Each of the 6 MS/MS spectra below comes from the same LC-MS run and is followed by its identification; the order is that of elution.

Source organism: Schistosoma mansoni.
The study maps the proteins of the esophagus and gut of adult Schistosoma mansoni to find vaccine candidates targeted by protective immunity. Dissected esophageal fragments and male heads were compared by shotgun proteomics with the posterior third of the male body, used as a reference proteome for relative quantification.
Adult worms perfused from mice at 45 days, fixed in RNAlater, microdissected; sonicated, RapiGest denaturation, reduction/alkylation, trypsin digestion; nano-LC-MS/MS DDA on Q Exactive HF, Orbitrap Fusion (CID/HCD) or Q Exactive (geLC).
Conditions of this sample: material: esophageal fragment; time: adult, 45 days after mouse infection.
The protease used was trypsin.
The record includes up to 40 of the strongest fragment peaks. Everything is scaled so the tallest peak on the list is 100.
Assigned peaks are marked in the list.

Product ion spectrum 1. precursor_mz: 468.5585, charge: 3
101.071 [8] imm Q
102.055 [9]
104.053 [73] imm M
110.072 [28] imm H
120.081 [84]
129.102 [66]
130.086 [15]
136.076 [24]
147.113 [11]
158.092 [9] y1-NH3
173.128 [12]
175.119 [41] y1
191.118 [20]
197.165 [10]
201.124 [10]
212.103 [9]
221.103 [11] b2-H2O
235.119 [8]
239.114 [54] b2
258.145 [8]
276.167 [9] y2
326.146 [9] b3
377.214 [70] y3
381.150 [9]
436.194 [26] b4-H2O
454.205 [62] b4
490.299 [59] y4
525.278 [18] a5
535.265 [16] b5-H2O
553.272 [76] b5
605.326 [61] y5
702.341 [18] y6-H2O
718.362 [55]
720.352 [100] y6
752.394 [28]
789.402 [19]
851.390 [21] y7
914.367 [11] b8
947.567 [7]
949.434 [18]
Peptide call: THSQVMDDLTTR [0.99]

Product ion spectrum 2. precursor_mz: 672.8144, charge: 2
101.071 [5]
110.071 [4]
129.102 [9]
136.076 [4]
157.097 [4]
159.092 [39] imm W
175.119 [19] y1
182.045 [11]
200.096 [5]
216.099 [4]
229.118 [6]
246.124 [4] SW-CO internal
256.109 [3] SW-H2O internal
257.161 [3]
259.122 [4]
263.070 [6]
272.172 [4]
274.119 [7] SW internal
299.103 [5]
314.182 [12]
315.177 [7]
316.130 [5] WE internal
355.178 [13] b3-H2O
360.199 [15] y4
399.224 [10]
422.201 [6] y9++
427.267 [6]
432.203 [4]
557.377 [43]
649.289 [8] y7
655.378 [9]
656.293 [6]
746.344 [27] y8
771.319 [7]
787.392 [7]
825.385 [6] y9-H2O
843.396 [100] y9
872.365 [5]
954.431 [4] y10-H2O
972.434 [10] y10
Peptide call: VSWEPPSSDGGAR [0.99]

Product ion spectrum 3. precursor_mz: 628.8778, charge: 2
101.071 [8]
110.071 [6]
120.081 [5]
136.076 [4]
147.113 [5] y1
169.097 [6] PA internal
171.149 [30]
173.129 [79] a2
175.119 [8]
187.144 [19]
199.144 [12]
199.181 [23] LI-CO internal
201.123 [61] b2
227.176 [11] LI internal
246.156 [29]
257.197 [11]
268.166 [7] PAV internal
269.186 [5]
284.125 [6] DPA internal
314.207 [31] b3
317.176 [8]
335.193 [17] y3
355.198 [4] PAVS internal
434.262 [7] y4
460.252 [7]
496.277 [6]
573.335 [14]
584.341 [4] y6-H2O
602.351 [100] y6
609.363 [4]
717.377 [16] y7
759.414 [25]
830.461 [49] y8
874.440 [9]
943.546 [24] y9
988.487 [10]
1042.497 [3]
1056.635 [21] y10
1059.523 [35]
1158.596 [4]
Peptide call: TVLIIDPAVSTK [0.99]
Likely also present: VVANDWLVDAR, 2+, precursor 629.33. Ions: y1 175.119, b2 199.144, y2 246.156, y4 460.252, y5 573.335, y6 759.414, y7 874.440, y8 988.487, y9 1059.523, y10 1158.596

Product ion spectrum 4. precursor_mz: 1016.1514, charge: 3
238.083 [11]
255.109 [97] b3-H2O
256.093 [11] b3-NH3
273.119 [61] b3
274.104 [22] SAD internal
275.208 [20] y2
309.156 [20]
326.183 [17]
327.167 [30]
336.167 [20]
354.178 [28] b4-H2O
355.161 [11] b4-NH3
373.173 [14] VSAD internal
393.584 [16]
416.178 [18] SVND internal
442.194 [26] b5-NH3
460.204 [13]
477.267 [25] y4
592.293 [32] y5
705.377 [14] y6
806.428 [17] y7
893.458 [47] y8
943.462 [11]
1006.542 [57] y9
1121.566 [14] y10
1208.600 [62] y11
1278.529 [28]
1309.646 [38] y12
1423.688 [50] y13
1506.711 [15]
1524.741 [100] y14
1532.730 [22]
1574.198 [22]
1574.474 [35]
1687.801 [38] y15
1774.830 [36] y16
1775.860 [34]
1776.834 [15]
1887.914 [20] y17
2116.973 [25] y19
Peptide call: ANSVSADVSVNDLSYTNTSDLSTLDSDKK [0.99]

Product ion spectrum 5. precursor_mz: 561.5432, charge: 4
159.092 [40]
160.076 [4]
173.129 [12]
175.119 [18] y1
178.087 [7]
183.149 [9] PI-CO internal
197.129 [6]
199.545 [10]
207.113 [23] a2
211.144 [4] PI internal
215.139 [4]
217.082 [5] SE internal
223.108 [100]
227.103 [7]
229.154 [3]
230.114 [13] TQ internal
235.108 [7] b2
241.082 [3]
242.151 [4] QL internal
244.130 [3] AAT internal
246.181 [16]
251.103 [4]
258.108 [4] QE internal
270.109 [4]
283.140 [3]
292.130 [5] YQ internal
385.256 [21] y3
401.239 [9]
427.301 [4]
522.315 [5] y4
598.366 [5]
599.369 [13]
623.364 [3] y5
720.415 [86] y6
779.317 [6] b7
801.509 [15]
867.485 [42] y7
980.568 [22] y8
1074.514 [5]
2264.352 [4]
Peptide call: AYQEASEIAATQLFPTHPIR [0.90]

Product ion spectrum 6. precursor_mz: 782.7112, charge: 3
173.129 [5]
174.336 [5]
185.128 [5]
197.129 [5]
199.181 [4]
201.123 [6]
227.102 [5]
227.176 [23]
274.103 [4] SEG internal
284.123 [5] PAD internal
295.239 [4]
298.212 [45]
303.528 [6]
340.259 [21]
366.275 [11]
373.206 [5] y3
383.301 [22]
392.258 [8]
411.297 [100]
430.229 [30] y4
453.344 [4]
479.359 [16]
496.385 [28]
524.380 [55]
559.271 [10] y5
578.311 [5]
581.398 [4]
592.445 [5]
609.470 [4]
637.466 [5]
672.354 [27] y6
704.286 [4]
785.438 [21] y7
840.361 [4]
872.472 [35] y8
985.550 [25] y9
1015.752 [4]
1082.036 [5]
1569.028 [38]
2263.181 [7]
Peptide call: VNGNC(cam)PADFSEGLLSILEGPEK [0.90]